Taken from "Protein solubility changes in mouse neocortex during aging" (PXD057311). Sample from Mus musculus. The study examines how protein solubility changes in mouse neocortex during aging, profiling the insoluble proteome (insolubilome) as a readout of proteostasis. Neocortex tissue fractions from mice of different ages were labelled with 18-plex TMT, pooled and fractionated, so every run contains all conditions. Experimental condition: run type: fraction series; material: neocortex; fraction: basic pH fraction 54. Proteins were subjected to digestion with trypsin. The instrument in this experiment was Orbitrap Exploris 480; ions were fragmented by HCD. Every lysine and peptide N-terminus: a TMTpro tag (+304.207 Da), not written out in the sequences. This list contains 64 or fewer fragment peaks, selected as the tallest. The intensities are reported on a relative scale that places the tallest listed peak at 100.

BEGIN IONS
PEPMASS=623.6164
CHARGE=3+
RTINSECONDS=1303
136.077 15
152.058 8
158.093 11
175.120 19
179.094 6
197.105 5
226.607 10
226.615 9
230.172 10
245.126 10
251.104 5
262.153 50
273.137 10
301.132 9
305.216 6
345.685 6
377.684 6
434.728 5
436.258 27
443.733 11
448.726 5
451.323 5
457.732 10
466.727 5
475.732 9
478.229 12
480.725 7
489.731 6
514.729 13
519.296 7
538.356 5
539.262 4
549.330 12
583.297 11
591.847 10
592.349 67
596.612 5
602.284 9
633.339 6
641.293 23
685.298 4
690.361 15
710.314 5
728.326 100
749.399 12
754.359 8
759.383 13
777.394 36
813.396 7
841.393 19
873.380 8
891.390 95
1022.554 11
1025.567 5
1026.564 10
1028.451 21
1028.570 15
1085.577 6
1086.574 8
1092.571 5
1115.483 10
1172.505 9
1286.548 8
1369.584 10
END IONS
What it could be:
* MM[Oxidation]NGSHYSYSESR [almost certain, 98%]
Modifications: oxidation on M2 | Molecular formula: C71[13C]7H118N20[15N]2O27S2 | Cleavages seen: 11 of 12 | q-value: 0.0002 | Protein match: Parkinson disease protein 7 homolog (Park7, Q99LX0) | Protein positions: 133-145 | Organism: Mus musculus | Neutral mass: 1867.827 Da
Peak assignments:
ion	m/z
imm. Y	136.077
y1-NH3	158.093
y1	175.120
y2-NH3	245.126
internal YS	251.104
y2	262.153
internal HY-CO	273.137
internal HY	301.132
whole tag	305.216
b1	436.258
y4	478.229
b6-H2O++	480.725
b6++	489.731
y8++	514.729
b2-CH4SO	519.296
b2	583.297
p-CH4SO+++	602.284
b3-CH4SO	633.339
y5	641.293
b4-CH4SO	690.361
y6-H2O	710.314
y6	728.326
b4	754.359
b5-CH4SO	777.394
a5	813.396
b5	841.393
y7-H2O	873.380
y7	891.390
y8	1028.451
y9	1115.483
y10	1172.505
y11	1286.548
y12-CH4SO	1369.584